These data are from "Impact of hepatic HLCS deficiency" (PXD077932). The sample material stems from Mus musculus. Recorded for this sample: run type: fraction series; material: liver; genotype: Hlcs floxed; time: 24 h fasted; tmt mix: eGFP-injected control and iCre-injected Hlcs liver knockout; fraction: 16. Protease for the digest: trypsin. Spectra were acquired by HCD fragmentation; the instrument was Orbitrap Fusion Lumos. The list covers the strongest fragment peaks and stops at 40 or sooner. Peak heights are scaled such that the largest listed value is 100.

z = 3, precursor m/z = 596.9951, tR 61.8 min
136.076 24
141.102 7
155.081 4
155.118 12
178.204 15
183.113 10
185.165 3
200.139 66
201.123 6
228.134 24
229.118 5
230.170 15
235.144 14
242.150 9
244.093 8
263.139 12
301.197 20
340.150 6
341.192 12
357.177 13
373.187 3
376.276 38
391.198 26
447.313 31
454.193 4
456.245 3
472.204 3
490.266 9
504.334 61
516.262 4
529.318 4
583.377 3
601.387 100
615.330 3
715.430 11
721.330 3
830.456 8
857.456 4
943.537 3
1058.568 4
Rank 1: NIYVLQDLDNPGAK(tmt), secure, 99%
Mods: a TMT 6/10/11-plex tag on K14
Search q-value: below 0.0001
Source protein: X-ray repair cross-complementing protein 6 (Xrcc6, P23475)
Residues: 99-112
Observed mass: 1787.963 Da
Order not fixed by the main ion series: N1-I2, L5-Q6
Ion assignments:
| m/z | ion |
|---|---|
| 376.276 | y1 |
| 447.313 | y2 |
| 504.334 | y3 |
| 601.387 | y4 |
| 301.197 | y4^2 |
| 715.430 | y5 |
| 830.456 | y6 |
| 943.537 | y7 |
| 1058.568 | y8 |
| 228.134 | b2 |
| 391.198 | b3 |
| 490.266 | b4 |
| 583.377 | y4-H2O |
| 373.187 | b3-H2O |
| 200.139 | a2 |
| 155.081 | internal PG |
| 201.123 | internal DL-CO |
| 229.118 | internal DL |
| 235.144 | internal YV-CO |
| 242.150 | internal LQ |
| 244.093 | internal QD |
| 263.139 | internal YV |
| 357.177 | internal LQD |
| 456.245 | internal VLQD |
| 472.204 | internal QDLD |
| 136.076 | imm Y |
| 230.170 | intact tag |